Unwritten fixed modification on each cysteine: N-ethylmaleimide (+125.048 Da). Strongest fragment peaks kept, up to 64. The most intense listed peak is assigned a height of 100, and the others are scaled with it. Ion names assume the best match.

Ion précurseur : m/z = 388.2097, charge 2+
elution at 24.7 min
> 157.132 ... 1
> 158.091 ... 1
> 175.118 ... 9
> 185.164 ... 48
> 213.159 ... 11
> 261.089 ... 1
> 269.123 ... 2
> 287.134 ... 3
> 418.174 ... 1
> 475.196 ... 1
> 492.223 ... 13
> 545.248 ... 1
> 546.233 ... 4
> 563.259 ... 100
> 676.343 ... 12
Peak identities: 563.259 (y5), 185.164 (a2), 492.223 (y4), 676.343 (y6), 213.159 (b2), 175.118 (y1), 546.233 (y5-NH3), 287.134 (y2-NH3), 418.174 (y3-NH3), 158.091 (y1-NH3), 261.089 (ME internal), 545.248 (y5-H2O), 475.196 (y4-NH3)
Plausible peptides:
  VIAGMER	near certain, 99%
Chemical formula: C32H58N10O10S | Precursor error: -1.2 ppm | Intensity explained: 99% | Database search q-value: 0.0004

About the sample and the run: The study covers Yarrowia lipolytica and Rhodotorula toruloides. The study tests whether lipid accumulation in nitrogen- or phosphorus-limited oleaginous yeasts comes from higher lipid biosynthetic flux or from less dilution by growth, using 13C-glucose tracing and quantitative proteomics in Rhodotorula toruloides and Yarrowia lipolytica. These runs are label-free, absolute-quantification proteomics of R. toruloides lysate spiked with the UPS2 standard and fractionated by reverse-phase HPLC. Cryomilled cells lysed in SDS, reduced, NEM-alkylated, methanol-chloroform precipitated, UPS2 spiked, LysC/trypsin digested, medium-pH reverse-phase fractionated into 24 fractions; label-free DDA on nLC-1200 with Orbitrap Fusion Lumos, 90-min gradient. Recorded for this sample: strain: IFO0880; material: cells; method: label-free data-dependent acquisition, Orbitrap Fusion Lumos. Digestion enzyme: trypsin. Fragmentation was done with HCD.